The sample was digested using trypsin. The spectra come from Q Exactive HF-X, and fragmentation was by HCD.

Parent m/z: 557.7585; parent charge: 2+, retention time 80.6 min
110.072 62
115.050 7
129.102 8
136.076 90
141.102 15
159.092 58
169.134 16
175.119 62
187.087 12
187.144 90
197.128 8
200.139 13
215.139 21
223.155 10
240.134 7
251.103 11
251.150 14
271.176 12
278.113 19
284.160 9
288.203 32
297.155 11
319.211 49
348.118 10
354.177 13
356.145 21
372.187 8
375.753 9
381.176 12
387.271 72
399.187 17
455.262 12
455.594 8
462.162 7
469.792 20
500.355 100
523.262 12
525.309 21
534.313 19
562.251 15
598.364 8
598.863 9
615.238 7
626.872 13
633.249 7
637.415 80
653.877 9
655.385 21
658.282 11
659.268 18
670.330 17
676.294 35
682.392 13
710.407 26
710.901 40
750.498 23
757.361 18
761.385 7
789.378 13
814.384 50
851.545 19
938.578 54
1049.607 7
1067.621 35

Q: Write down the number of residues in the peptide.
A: The peptide has 10 residues.

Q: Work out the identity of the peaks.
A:
115.050 b2
159.092 imm W
175.119 y1
523.262 y4
670.330 y5
757.361 y6
814.384 y7

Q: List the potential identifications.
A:
- GGWGSFSFNR (prob. 99%)

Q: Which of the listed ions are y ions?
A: y1, y4, y5, y6 and y7.

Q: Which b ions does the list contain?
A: b2.